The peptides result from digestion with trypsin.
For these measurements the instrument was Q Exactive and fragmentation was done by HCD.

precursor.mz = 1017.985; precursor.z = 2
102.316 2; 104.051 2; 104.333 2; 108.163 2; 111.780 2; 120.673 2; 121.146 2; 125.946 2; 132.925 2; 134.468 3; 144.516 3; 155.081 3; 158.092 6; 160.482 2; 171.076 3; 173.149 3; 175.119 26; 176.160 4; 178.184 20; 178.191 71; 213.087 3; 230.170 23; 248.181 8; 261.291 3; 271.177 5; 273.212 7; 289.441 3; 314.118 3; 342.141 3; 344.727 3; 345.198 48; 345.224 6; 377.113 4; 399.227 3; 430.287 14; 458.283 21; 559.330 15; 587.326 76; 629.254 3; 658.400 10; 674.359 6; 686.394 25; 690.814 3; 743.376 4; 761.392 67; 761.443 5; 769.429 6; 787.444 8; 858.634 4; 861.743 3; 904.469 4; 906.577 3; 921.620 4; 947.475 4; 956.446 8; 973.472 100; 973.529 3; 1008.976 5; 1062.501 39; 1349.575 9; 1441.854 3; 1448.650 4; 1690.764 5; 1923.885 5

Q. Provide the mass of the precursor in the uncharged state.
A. The m/z less the proton mass (1.00728), all multiplied by 2, is 2033.955 Da.

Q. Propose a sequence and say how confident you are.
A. (+229.16)-DLEVTC(+57.02)DPDSGGSQGLR
ID confidence: 99%
Competing matches: none in contention

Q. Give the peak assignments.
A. y1-NH3 158.092; y1 175.119; DP internal 213.087; tag ion 230.170; y2-NH3 271.177; b1 345.198; y3 345.224; TC(+57.02)D internal 377.113; a2 430.287; b2 458.283; a3 559.330; b3 587.326; a4 658.400; y7 674.359; b4 686.394; y8-H2O 743.376; y8 761.392; b5-H2O 769.429; b5 787.444; b6 947.475; y10-NH3 956.446; y10 973.472; parent-H2O^2 1008.976; b7 1062.501; y13 1349.575; y14 1448.650; b14 1690.764

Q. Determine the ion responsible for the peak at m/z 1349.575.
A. Ion: y13. m/z: 1349.575. Corresponds to the last 13 residues (TCDPDSGGSQGLR), charge 1+.

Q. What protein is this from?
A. 182 kDa tankyrase-1-binding protein (TNKS1BP1, Q9C0C2), residues 1319 to 1335.

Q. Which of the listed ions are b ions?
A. b1, b2, b3, b4, b5, b6, b7 and b14.

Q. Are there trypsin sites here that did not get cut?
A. No, none.